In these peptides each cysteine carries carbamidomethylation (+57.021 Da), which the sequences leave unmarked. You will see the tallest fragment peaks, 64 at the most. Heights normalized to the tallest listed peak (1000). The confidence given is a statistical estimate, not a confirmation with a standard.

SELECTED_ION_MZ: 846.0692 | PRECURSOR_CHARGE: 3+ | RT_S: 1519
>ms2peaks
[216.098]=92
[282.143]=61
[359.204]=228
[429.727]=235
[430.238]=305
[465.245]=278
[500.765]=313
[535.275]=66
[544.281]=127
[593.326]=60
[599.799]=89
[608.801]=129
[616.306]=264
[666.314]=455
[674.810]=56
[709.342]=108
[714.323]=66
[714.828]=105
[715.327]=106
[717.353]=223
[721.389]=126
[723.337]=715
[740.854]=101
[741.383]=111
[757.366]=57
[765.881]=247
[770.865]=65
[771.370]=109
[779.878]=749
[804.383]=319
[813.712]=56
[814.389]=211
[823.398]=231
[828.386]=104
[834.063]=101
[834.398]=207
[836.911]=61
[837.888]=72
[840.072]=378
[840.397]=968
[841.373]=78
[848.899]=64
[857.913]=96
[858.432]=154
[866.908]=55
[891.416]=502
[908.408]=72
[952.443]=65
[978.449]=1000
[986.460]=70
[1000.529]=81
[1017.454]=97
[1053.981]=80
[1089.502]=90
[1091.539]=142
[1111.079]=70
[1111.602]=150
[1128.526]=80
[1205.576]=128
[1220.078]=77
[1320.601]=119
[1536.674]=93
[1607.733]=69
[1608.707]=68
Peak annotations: 978.449: y10 | 840.397: p-NH3+++ | 779.878: b15++ | 723.337: b14++ | 891.416: y9 | 666.314: b13++ | 840.072: p-H2O+++ | 804.383: y8 | 500.765: b10++ | 430.238: y4 | 465.245: b9++ | 616.306: y6 | 429.727: b8++ | 823.398: b16++ | 359.204: y3 | 717.353: y7 | 814.389: b16-H2O++ | 1091.539: y11 | 608.801: b12++ | 1205.576: y12 | 544.281: b11++ | 721.389: b7 | 1320.601: y13 | 771.370: b15-NH3++ | 715.327: b14-NH3++ M+1 | 714.828: b14-NH3++ | 857.913: b17-H2O++ | 1536.674: y15 | 1089.502: b22++ | 599.799: b12-H2O++ | 1000.529: b10 | 1053.981: b21++ | 1220.078: y24++ | 908.408: y18++ | 535.275: b11-H2O++ | 952.443: b19-NH3++ | 282.143: b3 | 593.326: b6 | 813.712: y24+++ | 866.908: b17++
Assignment: PPSPTLQHAASEDNLSSSTGEAPSR
Assignment confidence: 99%
Theoretical neutral mass: 2535.1837 Da
Precursor error: +0.8 ppm
Share of listed intensity explained: 80%
Precursor neutral mass: 2535.186 Da

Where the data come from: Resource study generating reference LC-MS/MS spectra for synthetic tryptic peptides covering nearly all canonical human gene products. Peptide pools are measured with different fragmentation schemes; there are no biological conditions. Sample conditions: run type: standard. How were the ions fragmented? By HCD. Sample: chemically synthesised peptides.